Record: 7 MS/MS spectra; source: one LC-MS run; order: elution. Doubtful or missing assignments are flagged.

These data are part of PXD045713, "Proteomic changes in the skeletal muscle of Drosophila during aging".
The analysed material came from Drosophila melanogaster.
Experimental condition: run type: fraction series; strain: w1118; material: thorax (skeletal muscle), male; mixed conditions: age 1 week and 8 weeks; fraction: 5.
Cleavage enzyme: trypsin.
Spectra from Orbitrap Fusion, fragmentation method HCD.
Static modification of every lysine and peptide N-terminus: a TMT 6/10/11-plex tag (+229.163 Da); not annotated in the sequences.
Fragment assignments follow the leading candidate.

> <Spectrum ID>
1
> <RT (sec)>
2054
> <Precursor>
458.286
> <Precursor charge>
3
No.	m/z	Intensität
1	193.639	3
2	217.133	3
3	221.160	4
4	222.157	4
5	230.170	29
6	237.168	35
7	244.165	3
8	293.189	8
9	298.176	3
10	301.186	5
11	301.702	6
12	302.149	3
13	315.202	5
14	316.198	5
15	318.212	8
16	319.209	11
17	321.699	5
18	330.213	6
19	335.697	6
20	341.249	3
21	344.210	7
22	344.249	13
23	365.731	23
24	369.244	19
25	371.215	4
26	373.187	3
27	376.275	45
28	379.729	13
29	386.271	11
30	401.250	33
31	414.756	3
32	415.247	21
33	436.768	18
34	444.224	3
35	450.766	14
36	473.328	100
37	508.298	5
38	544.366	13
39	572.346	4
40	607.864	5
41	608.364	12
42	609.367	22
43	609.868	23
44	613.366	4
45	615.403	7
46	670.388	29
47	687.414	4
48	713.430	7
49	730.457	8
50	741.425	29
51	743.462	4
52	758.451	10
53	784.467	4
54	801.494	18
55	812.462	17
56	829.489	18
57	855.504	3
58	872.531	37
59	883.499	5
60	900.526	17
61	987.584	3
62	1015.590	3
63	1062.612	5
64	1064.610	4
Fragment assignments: y1 +K at 376.275, y2 +P at 473.328, y2^2+ at 237.168, y3 +A at 544.366, y4 +A at 615.403, b7 at 900.526, b7-17 at 883.499, tag ion at 230.170
Peptide: MNIGIAAPK - less likely

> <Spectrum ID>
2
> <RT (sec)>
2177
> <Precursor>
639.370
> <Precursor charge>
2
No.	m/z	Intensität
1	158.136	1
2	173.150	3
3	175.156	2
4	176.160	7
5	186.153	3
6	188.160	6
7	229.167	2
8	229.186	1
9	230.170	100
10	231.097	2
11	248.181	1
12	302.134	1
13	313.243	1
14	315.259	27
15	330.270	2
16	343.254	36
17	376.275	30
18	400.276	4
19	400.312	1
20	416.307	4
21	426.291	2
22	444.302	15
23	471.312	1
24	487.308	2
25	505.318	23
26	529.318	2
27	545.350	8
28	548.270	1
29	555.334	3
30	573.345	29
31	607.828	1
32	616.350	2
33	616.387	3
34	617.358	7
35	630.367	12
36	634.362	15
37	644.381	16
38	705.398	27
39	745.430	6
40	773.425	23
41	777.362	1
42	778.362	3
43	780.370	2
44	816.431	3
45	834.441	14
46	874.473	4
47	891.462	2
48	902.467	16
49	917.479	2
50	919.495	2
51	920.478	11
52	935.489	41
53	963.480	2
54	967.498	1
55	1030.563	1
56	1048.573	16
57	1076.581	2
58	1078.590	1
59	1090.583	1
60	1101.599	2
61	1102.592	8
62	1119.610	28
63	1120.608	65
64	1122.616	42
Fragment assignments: y1 +K at 376.275, y2 +E at 505.318, y3 +E at 634.362, y4 +A at 705.398, y5 +E at 834.441, y6 +T at 935.489, b1 +L at 343.254, b2 +T at 444.302, b3 +E at 573.345, b4 +A at 644.381, b5 +E at 773.425, b6 +E at 902.467, y2-18 at 487.308, y3-18 at 616.350, y5-18 at 816.431, y6-18 at 917.479, b2-18 at 426.291, b3-18 at 555.334, a1 at 315.259, a2 at 416.307, a3 at 545.350, a4 at 616.387, a5 at 745.430, a6 at 874.473, prec-18^2+ at 630.367, TE internal at 231.097, TEA internal at 302.134, tag ion at 230.170
Peptide: LTEAEEK - more likely than not

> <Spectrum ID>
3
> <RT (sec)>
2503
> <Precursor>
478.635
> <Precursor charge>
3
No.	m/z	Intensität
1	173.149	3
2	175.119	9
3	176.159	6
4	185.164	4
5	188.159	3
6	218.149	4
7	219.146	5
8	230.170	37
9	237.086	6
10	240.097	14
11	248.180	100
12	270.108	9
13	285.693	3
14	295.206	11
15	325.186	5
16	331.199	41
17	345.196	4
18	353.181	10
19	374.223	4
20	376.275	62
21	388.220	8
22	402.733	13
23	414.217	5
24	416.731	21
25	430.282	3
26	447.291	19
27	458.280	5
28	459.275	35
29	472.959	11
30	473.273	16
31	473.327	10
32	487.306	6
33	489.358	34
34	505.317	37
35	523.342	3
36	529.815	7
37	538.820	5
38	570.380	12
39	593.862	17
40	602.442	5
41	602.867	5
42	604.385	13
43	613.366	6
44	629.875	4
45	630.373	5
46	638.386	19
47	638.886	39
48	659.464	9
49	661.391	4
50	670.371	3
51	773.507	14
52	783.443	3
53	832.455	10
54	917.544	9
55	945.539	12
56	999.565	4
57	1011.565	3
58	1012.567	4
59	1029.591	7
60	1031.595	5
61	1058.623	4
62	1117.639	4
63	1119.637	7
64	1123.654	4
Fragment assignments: y1 +K at 376.275, y2 +L at 489.358, y3 +I at 602.442, y4 +G at 659.464, b4^2+ at 388.220, b5 +G at 832.455, b5^2+ at 416.731, b6 +I at 945.539, b6^2+ at 473.273, b7 +L at 1058.623, b7^2+ at 529.815, y7-17 at 1031.595, a6 at 917.544, prec-17^3+ at 472.959, tag ion at 230.170
Peptide: RM(+15.99)IEGILK - about even

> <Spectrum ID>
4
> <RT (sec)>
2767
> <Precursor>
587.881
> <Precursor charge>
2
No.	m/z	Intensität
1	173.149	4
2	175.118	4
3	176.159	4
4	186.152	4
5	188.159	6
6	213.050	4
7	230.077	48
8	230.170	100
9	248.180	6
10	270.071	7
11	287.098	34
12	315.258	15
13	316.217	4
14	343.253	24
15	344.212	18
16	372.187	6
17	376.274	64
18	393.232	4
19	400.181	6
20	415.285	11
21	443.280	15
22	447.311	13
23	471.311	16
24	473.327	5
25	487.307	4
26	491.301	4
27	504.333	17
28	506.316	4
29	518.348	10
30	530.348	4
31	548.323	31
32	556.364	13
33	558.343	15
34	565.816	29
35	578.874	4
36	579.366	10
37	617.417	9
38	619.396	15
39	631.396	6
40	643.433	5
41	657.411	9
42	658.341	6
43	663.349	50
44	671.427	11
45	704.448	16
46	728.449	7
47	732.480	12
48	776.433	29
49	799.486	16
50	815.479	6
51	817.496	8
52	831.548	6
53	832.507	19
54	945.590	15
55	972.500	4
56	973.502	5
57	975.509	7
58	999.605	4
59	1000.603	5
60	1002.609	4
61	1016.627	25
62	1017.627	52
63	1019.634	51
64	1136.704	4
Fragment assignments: y1 +K at 376.274, y2 +A at 447.311, y3 +A at 518.348, y4 +T at 619.396, y5 +L at 732.480, y6 +V at 831.548, b1 +N at 344.212, b2 +V at 443.280, b3 +L at 556.364, b4 +T at 657.411, b5 +A at 728.449, b6 +A at 799.486, a1 at 316.217, a2 at 415.285, prec-18^2+ at 578.874, prec-17^2+ at 579.366, tag ion at 230.170
Peptide: NVLTAAK - highly likely
Protein: Small ribosomal subunit protein mS31 (mRpS31, Q95S88); Protein positions: 102-108; Protein's organism: Drosophila melanogaster; Order not shown by the fragments: none

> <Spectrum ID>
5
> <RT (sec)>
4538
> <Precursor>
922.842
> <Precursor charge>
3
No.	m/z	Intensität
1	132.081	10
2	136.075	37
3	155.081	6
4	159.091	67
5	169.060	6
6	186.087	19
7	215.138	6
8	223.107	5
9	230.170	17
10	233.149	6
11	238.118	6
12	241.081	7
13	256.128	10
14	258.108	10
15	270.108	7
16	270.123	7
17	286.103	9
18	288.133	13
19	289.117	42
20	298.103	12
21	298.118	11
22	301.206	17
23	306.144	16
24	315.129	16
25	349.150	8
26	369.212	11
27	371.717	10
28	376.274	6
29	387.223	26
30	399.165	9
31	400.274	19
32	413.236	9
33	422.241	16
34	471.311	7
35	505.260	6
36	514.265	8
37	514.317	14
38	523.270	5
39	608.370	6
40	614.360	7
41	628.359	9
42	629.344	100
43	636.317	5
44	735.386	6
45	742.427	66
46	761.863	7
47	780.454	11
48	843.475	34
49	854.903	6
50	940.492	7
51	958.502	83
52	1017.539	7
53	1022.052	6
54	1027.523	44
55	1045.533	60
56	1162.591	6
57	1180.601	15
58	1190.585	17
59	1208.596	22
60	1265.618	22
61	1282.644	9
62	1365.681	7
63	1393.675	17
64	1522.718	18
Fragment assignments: y2 +TL at 233.149, y4 +PG at 387.223, b3 +GAI at 471.311, b4 +H at 608.370, b6 +TA at 780.454, b11^2+ at 628.359, y2-18 at 215.138, y4-18 at 369.212, tag ion at 230.170
Peptide: GAIHTAPLAGHINSATSVNVAPAPGTL - about even

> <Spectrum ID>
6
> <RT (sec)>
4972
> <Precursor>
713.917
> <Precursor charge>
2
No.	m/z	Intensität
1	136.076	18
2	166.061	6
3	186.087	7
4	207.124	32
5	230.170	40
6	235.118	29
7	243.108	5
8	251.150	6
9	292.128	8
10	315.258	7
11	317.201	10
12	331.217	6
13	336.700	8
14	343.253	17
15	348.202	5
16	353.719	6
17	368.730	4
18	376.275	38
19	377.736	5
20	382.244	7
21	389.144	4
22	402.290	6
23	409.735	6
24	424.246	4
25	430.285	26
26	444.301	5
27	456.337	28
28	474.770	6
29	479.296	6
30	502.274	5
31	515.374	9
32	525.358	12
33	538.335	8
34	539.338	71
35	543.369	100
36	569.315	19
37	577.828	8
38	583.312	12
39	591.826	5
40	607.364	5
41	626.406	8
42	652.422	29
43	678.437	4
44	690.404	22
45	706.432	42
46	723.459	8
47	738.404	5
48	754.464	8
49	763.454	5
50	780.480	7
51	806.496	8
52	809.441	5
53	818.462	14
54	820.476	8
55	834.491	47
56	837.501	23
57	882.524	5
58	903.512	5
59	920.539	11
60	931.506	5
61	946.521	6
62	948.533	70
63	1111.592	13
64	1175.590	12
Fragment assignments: y1 +K at 376.275, y5 at 820.476, b1 +T at 331.217, b2 +I at 444.301, b3 +Y at 607.364, b4 +M at 738.404, b5 +A at 809.441, imm(Y) at 136.076, tag ion at 230.170
Peptide: TIYMALEK - more likely than not

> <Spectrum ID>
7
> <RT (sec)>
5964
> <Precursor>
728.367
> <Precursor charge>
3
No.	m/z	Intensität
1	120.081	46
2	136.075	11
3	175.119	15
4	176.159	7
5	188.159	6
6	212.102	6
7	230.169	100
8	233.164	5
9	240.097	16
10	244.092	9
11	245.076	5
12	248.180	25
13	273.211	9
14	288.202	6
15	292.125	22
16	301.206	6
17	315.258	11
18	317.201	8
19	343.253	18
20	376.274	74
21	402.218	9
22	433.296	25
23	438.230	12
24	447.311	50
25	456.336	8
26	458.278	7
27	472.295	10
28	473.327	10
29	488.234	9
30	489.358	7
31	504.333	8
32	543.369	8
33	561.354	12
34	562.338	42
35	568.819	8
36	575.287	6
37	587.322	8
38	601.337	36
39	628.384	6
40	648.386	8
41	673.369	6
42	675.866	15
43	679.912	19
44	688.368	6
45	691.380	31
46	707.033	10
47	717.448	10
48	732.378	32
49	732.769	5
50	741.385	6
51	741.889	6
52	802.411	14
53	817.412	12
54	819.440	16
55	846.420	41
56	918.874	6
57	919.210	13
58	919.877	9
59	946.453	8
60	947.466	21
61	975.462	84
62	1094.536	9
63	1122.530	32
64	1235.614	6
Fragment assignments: y1 +K at 376.274, y2 +A at 447.311, y3 +D at 562.338, y4 +E at 691.380, y5 +Q at 819.440, b1 +L at 343.253, b2 +E at 472.295, b3 +E at 601.337, b4 +M at 732.378, b5 +N at 846.420, b6 +E at 975.462, b7 +F at 1122.530, b8 +L at 1235.614, y4-18 at 673.369, y5-17 at 802.411, a1 at 315.258, a6 at 947.466, a7 at 1094.536, NE internal at 244.092, ED internal at 245.076, imm(F) at 120.081, tag ion at 230.169
Peptide: LEEMNEFLEQEDAK - almost certain
Protein: U3 small nucleolar ribonucleoprotein protein MPP10 (Dmel\CG13097, Q9VLK1); Protein positions: 175-188; Protein's organism: Drosophila melanogaster; Order not shown by the fragments: none